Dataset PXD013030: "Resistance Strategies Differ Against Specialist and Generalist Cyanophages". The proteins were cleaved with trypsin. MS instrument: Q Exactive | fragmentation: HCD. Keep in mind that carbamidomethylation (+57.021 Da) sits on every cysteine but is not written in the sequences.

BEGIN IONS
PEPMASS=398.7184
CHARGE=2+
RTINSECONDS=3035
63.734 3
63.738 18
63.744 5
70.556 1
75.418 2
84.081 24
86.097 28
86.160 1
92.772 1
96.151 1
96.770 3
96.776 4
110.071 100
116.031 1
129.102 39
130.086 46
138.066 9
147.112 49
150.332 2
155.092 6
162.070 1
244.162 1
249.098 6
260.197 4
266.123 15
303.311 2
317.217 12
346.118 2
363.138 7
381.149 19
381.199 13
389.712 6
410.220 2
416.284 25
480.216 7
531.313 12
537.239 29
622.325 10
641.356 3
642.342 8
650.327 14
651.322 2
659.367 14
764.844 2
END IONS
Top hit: HQDGVLK
Estimated confidence: 75%
Not ruled out: HQDVGLK (prob. 20%)
Two adjacent residues could be the other way round.
Precursor neutral mass: 795.422 Da
Marked peaks, assuming the first: 110.071 imm H | 147.112 y1 | 130.086 y1-NH3 | 129.102 y1-H2O | 537.239 b5 | 86.097 imm L/I | 416.284 y4 | 84.081 imm K-NH3 | 381.149 b3 | 266.123 b2 | 659.367 y6 | 650.327 b6 | 531.313 y5 | 622.325 a6 | 642.342 y6-NH3 | 363.138 b3-H2O | 249.098 b2-NH3 | 389.712 parent-H2O++ | 260.197 y2 | 641.356 y6-H2O